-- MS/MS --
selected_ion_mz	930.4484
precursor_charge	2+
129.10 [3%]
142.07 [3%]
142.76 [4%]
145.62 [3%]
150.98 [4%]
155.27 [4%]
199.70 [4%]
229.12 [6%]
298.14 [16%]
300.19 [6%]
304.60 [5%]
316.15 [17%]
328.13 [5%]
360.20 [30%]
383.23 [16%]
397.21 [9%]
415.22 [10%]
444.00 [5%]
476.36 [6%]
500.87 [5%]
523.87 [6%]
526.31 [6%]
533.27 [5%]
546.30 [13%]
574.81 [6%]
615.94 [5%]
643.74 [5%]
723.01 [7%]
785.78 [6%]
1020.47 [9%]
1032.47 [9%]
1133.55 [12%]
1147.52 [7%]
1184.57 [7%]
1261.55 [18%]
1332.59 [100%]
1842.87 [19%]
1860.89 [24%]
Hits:
- LDSLVADNGENWSVGQR | 80%
- LDSVLADNGENWSVGQR | 10%
These differ by one swap of neighbours.
Neutral mass: 1858.882 Da
Marked peaks (best match): {"1332.59": "y12", "360.20": "y3", "1261.55": "y11", "316.15": "b3", "298.14": "b3-H2O", "546.30": "y5", "415.22": "internal-DSLV", "1032.47": "y9", "229.12": "b2", "300.19": "internal-SLV"}

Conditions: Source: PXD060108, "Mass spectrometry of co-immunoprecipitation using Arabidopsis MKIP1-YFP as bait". This one is from Arabidopsis thaliana. Recorded for this sample: strain: Col-0; extract: anti-YFP co-immunoprecipitate. Enzyme used for proteolysis: trypsin. Spectrometer: Q Exactive. Fragments with a clear isotope pattern were recalculated as singly charged ions.